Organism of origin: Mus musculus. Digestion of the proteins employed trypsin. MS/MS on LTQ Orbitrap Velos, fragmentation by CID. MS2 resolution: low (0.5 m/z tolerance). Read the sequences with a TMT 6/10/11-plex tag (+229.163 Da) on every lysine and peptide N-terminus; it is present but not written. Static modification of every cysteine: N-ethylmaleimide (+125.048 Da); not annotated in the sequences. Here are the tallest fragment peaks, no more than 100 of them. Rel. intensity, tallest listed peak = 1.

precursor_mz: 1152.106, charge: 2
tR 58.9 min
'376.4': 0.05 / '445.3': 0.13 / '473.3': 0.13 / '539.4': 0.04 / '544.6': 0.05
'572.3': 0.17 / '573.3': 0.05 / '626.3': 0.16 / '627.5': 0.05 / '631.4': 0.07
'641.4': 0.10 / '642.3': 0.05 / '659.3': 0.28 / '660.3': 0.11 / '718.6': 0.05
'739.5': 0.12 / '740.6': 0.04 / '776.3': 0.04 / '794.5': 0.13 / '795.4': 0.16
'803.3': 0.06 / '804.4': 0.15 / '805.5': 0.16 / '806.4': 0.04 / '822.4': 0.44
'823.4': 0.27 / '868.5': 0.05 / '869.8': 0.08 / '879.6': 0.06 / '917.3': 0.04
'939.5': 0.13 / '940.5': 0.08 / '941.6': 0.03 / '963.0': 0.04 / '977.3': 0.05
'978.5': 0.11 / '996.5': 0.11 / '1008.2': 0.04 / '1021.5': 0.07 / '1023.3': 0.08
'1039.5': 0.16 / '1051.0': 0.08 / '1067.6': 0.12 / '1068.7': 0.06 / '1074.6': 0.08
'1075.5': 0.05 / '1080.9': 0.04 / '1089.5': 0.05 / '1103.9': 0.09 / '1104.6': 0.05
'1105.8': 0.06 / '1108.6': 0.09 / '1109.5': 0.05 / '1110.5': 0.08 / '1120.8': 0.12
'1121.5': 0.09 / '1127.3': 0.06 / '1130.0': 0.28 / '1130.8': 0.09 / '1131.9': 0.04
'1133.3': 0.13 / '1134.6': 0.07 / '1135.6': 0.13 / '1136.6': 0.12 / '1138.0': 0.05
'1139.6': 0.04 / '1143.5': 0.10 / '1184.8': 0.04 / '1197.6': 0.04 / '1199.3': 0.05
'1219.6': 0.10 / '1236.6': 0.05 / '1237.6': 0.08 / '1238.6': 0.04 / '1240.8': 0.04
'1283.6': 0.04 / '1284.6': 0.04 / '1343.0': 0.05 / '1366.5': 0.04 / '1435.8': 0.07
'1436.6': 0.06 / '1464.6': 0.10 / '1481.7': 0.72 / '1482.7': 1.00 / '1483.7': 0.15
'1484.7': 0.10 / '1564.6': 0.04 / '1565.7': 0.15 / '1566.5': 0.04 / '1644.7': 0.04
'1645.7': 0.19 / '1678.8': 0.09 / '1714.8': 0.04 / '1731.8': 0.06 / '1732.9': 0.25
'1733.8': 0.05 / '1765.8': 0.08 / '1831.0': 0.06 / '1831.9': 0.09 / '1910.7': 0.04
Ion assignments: 445.3 = a2; 473.3 = b2; 539.4 = y2; 572.3 = b3; 573.3 = b3+i; 626.3 = y3; 627.5 = y3+i; 631.4 = a4; 641.4 = b4-H2O; 659.3 = b4; 660.3 = b4+i; 739.5 = y4; 740.6 = y4+i; 804.4 = b5-H2O; 822.4 = b5; 823.4 = b5+i; 868.5 = y5; 939.5 = y6; 940.5 = y6+i; 1067.6 = y7; 1068.7 = y7+i; 1089.5 = b8-H2O; 1236.6 = b9; 1283.6 = y9; 1435.8 = b11; 1436.6 = b11+i; 1481.7 = y11; 1564.6 = b12; 1644.7 = y12; 1714.8 = y13-NH3; 1731.8 = y13; 1831.0 = y14
Best candidate: GWVSYPTSEQAELSYK
Confidence: confident
PTMs: only the fixed ones
Elemental formula: C100[13C]8H161N21[15N]2O32
Theoretical neutral mass: 2302.1887 Da
Taxon: Mus musculus
Measured neutral mass: 2302.197 Da